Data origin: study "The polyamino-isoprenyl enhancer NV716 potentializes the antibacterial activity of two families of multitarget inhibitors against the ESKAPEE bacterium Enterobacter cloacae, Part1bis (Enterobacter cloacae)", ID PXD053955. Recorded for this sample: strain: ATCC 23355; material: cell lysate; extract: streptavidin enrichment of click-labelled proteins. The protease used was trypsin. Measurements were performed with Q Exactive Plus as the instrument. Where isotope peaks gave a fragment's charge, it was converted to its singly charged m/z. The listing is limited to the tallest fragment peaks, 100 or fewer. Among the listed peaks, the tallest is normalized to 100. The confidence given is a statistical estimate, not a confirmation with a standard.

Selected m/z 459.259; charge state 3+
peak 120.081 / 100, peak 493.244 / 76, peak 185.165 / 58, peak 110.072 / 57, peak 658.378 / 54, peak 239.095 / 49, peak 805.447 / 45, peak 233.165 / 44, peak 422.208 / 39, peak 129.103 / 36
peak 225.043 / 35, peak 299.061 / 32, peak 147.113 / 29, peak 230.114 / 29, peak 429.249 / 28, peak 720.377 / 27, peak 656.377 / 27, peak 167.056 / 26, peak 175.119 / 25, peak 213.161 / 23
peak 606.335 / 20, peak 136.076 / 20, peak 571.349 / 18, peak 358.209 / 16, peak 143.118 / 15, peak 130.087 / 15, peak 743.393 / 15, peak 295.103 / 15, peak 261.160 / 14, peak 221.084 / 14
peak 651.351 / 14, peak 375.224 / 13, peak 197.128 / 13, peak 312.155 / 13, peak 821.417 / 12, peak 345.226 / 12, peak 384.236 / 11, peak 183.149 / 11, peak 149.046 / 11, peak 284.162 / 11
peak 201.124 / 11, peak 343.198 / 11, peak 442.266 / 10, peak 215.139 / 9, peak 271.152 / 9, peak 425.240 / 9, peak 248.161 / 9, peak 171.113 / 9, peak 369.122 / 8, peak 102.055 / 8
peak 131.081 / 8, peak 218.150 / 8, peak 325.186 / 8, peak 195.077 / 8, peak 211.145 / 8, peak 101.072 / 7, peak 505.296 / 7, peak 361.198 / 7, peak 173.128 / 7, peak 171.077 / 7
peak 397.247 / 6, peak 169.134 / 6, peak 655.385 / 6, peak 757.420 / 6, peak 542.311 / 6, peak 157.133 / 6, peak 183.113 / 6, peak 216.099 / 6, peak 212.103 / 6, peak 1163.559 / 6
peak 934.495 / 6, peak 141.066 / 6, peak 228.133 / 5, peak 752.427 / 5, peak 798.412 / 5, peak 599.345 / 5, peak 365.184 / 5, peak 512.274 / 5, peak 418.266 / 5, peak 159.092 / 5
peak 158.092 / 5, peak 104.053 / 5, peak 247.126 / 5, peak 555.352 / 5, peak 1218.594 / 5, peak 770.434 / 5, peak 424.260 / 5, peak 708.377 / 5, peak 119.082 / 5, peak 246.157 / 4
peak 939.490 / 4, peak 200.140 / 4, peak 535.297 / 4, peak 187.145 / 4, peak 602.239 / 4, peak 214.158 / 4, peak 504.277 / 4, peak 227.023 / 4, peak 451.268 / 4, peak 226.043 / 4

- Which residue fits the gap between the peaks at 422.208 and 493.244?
  The distance between the peaks is 71.036, which fits the residue mass of alanine (A), 71.037.

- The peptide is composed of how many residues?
  It contains 14 residues.

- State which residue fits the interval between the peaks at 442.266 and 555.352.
  The observed gap, 113.086, agrees with the residue mass of leucine or isoleucine (L/I), 113.084.

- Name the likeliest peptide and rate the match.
  VITQLTGGLAGM[+15.9949]AK (confidence 0.99)

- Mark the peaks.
  101.072 is imm. Q | 104.053 is imm. M | 129.103 is y1-H2O | 130.087 is y1-NH3 | 147.113 is y1 | 185.165 is a2 | 200.140 is y2-H2O | 201.124 is y2-NH3 | 213.161 is b2 | 216.099 is int TGG | 218.150 is y2 | 228.133 is int GGL | 247.126 is y5++ | 325.186 is int ITQ-H2O | 343.198 is int ITQ | 358.209 is y4-CH4SO | 365.184 is y3 | 422.208 is y4 | 424.260 is b4-H2O | 425.240 is b4-NH3 | 429.249 is y5-CH4SO | 442.266 is b4 | 493.244 is y5 | 555.352 is b5 | 606.335 is y6 | 656.377 is y8-CH4SO | 720.377 is y8 | 752.427 is b8-H2O | 757.420 is y9-CH4SO | 770.434 is b8 | 821.417 is y9 | 934.495 is y10

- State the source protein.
  Dihydrolipoyl dehydrogenase (lpdA, A0A7H8UKG2), residues 93 to 106 (other genes whose proteins hold it: 2).

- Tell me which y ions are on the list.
  y1, y2, y3, y4, y5, y6, y8, y9 and y10.

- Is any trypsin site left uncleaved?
  No, none.